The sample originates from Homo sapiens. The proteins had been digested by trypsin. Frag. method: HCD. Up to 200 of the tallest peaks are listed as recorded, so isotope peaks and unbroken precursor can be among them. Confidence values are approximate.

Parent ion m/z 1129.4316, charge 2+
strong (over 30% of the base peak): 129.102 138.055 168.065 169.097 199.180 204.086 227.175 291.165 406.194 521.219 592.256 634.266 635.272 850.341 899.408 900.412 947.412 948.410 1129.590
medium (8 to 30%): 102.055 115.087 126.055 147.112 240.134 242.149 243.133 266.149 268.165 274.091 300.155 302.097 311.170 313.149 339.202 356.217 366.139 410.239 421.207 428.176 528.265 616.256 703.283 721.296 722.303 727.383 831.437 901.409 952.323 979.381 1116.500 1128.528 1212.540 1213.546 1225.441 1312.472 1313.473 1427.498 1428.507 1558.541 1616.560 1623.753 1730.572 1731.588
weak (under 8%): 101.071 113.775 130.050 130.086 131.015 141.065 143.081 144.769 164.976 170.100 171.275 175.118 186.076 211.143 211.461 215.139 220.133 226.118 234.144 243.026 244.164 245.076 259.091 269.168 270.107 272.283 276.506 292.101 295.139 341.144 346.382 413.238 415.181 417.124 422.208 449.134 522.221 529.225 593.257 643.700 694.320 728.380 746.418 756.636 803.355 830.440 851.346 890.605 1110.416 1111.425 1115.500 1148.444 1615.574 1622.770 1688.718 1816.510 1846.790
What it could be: {"ILEGDN[Deamidated]GMDSDMEEEADDGSK": 0.99}
Formula: C87H136N22O44S2 | Matched intensity: 39% | Organism: Homo sapiens | Order taken from the database: none
Identified fragments: y1 147.112 | y2 234.144 | y3 291.165 | y4 406.194 | y5 521.219 | y6 592.256 | y7 721.296 | y8 850.341 | y9 979.381 | y10 1110.416 | y11 1225.441 | y12 1312.472 | y13 1427.498 | y14 1558.541 | y15 1615.574 | y16 1730.572 | b2 227.175 | b3 356.217 | b4 413.238 | b5 528.265 | b11 1148.444 | y1-H2O 129.102 | y1-NH3 130.086 | y7-H2O 703.283 | a2 199.180 | internal-LEG 300.155 | internal-EGD 302.097 | internal-LEGD 415.181 | internal-EGDN[Deamidated] 417.124 | internal-MDSD 449.134 | imm E 102.055 | y5 isotope 522.221 | y6 isotope 593.257 | y7 isotope 722.303 | y8 isotope 851.346 | y10 isotope 1111.425 | y12 isotope 1313.473 | y13 isotope 1428.507 | y16 isotope 1731.588